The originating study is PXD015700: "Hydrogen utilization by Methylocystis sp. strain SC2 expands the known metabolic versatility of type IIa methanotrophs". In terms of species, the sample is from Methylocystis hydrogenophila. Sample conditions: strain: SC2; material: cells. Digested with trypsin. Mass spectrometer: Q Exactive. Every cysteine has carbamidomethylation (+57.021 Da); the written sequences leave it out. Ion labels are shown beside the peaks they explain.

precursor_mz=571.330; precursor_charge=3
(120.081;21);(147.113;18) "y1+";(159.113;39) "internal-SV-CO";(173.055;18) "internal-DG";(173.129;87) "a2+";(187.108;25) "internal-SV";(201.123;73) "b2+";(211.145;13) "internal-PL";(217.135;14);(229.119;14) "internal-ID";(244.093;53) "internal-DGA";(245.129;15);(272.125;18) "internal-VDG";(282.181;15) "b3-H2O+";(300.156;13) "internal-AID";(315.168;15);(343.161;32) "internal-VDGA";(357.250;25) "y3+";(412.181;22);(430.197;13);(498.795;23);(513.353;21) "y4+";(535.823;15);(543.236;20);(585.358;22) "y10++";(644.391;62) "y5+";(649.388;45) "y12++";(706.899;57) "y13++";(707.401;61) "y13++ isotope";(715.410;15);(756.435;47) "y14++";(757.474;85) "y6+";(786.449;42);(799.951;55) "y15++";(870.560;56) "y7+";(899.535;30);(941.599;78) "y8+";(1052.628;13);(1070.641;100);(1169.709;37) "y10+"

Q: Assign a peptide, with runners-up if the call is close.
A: LSVDGAIDALLMRPLK
Posterior probability: 99%
Close rivals: none

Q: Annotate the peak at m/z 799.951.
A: The ion y15++ accounts for m/z 799.951: the last 15 residues (SVDGAIDALLMRPLK), charge 2+.

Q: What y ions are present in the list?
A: y1, y3, y4, y5, y6, y7, y8, y10, y12, y13, y14 and y15.

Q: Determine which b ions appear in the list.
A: b2.

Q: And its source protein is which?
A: Glycerol-3-phosphate dehydrogenase [NAD(P)+] (gpsA, A0A3G8M3C1, Methylocystis rosea), residues 311 to 326.